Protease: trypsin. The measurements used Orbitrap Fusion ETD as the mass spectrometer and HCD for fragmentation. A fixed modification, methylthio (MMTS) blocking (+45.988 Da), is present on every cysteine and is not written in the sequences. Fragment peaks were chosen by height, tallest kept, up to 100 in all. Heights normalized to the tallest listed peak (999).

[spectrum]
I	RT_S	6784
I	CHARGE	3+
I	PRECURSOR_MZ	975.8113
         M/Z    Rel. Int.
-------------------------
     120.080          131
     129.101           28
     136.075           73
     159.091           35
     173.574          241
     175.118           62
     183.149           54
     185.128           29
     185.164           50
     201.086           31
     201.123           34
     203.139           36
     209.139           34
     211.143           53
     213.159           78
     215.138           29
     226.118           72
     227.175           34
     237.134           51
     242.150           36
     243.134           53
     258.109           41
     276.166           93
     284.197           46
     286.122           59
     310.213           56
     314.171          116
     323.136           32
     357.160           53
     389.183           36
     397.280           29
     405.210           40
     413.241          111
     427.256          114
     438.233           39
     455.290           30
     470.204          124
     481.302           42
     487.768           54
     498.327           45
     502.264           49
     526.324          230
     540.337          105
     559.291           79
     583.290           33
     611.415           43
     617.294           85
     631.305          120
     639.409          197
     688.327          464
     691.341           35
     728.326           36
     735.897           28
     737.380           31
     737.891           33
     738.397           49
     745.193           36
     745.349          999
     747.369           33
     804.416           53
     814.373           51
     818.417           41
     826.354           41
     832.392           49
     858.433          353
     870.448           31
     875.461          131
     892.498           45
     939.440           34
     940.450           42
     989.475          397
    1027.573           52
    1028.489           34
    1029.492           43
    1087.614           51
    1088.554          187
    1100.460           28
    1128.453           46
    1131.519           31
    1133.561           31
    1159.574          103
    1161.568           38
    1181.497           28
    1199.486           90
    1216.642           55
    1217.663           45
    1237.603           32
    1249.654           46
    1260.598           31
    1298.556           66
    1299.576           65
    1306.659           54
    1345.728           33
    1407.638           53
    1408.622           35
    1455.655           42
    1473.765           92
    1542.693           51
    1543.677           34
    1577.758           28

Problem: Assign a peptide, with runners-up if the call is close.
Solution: VLAELLPQYLDQSCFAVMLGGPEETR
Posterior probability: 99%

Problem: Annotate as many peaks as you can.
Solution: 120.08 -> immonium F, 136.08 -> immonium Y, 175.12 -> y_1, 183.15 -> int(LP-CO), 185.13 -> int(LA), 185.16 -> a_2, 201.09 -> int(AE), 211.14 -> int(LP), 213.16 -> b_2, 215.14 -> int(EL-CO), 226.12 -> int(PQ), 227.18 -> int(LL), 243.13 -> int(EL), 276.17 -> y_2, 284.20 -> b_3, 314.17 -> int(LAE), 389.18 -> int(PQY), 405.21 -> y_3, 413.24 -> b_4, 427.26 -> int(LAEL), 498.33 -> a_5, 502.26 -> int(LPQY), 526.32 -> b_5, 611.42 -> a_6, 617.29 -> int(PQYLD), 631.31 -> y_5, 639.41 -> b_6, 688.33 -> y_6, 728.33 -> y_13^2+, 745.35 -> y_7, 858.43 -> y_8, 989.48 -> y_9, 1027.57 -> b_9, 1159.57 -> y_11, 1306.66 -> y_12, 1455.66 -> y_13, 1542.69 -> y_14

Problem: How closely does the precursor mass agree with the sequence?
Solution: The theoretical value, m/z 975.8114, yields a relative error of -0.1 ppm.